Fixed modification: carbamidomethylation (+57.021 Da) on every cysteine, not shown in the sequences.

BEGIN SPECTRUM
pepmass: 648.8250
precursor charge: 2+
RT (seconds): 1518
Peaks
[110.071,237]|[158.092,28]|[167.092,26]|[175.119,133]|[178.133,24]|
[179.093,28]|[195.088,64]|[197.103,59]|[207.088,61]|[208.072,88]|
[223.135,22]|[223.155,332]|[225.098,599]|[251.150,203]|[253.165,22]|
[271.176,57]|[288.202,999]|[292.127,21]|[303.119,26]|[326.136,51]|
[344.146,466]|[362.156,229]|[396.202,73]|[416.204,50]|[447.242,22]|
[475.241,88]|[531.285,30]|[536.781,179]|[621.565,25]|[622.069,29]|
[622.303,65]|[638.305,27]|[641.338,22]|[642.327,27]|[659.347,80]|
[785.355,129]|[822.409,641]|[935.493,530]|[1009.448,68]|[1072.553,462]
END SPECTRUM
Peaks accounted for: 175.119 [y1 +R]; 288.202 [y2 +L]; 531.285 [y4 +QD]; 659.347 [y5 +Q]; 822.409 [y6 +Y]; 935.493 [y7 +I]; 1072.553 [y8 +H]; 536.781 [y8²⁺]; 225.098 [b2 +SH]; 362.156 [b3 +H]; 475.241 [b4 +I]; 638.305 [b5 +Y]; 1009.448 [b8 +QQD]; 158.092 [y1-NH3]; 271.176 [y2-NH3]; 641.338 [y5-H2O]; 207.088 [b2-H2O]; 344.146 [b3-H2O]; 197.103 [a2]; 447.242 [a4]; 223.155 [int HI-CO]; 251.150 [int HI]; 292.127 [int YQ]; 110.071 [Imm-H]
Proposed peptide: SHHIYQQDLR (99%)
Modifications: none
Molecular formula: C56H85N19O17
Calculated mass: 1295.6371 Da
Source protein: RWD domain-containing protein 2A (RWDD2A, Q9UIY3)
Stretches of unproven order: S1-H2, Q7-D8

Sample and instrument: This sample is of Homo sapiens origin. Ion dissociation was performed by HCD.